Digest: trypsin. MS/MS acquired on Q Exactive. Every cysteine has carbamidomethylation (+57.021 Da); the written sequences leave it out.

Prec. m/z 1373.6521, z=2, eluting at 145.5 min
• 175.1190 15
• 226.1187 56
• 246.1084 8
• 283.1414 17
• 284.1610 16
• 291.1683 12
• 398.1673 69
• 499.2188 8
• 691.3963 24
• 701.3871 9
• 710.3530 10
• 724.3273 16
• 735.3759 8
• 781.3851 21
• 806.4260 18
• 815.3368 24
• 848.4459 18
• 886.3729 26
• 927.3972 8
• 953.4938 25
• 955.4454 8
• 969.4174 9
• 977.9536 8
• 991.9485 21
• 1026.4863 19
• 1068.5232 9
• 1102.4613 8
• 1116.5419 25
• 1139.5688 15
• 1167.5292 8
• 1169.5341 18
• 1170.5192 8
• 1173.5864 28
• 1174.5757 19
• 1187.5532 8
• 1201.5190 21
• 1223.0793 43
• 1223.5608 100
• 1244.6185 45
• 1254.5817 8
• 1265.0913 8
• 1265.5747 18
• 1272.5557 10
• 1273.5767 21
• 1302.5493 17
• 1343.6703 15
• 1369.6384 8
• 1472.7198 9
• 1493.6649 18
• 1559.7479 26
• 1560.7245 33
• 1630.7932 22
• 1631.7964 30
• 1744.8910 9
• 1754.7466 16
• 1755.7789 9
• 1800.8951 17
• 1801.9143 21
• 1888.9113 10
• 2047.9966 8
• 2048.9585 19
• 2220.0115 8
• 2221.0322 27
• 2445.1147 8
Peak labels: y7+ (691.3963), y8+ +D (806.4260), y9+ +F (953.4938), y10+ +Y (1116.5419), y11+ +G (1173.5864), y12+ +A (1244.6185), y13+ +V (1343.6703), y14+ +E (1472.7198), y15+ +S (1559.7479), y16+ +A (1630.7932), y18+ +GL (1800.8951), y20+ +CS (2047.9966), y22+ +GD (2220.0115), y24+ +PQ (2445.1147), y24++ (1223.0793), y25++ +T (1273.5767), b12+ (1187.5532), y25-NH3++ (1265.0913), b3-H2O+ (284.1610), b12-H2O+ (1169.5341), b12-NH3+ (1170.5192), internal-SSA (246.1084), internal-PQG (283.1414), internal-PQGD (398.1673), y16+ iso1 (1631.7964)
Interpretation: LSTPQGDCSGLASEVAGYFDKVSSALS
Certainty: firm
Modifications: only the fixed ones; Formula: C117H184N30O44S; Calculated mass: 2745.2803 Da; Error: +3.4 ppm; Bonds covered: 15 of 26; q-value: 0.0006; Neutral mass: 2745.290 Da; Order not fixed by the main ion series: L1-S2, P4-Q5, G6-D7, C8-S9, G10-L11, K21-S27